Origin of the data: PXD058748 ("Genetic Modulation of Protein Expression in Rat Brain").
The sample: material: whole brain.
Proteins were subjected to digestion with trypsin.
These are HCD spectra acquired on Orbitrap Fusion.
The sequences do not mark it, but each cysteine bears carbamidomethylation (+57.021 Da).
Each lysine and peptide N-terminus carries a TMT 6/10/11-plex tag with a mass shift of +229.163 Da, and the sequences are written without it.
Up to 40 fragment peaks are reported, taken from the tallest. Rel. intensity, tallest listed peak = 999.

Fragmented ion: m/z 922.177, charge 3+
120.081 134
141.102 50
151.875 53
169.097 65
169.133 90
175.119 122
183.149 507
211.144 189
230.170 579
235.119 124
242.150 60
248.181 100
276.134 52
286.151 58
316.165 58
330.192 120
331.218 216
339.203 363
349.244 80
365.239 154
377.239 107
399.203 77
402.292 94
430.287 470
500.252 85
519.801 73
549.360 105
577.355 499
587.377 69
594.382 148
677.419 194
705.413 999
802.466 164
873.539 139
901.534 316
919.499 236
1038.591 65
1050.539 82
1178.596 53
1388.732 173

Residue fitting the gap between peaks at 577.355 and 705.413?
Between the peaks lies a gap of 128.058, matching glutamine (Q), for which the residue mass is 128.059.

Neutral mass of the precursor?
2763.509 Da, from (m/z − 1.00728) × 3.

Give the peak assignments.
175.12 = y1+ +R, 919.50 = y8+, 1050.54 = y9+ +M, 1178.60 = y10+ +Q, 1388.73 = y12+ +PI, 331.22 = b1+ +T, 430.29 = b2+ +V, 577.36 = b3+ +F, 705.41 = b4+ +Q, 802.47 = b5+ +P, 901.53 = b6+ +V, 1038.59 = b7+ +H, 519.80 = b7++, 286.15 = y2-NH3+, 402.29 = a2+, 549.36 = a3+, 677.42 = a4+, 873.54 = a6+, 141.10 = internal PA-CO, 169.10 = internal PA, 183.15 = internal PI-CO, 211.14 = internal PI, 235.12 = internal HP, 242.15 = internal IQ, 276.13 = internal FQ, 316.17 = internal PAF, 339.20 = internal PIQ, 120.08 = imm(F), 230.17 = tag ion

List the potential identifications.
TVFQPVHPIQPIQMPAFTTVQR (confidence 99%)

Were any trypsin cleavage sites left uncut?
No site was missed.

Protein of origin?
CCR4-NOT transcription complex subunit 10 (Cnot10, Q5XIA4), residues 722 to 743.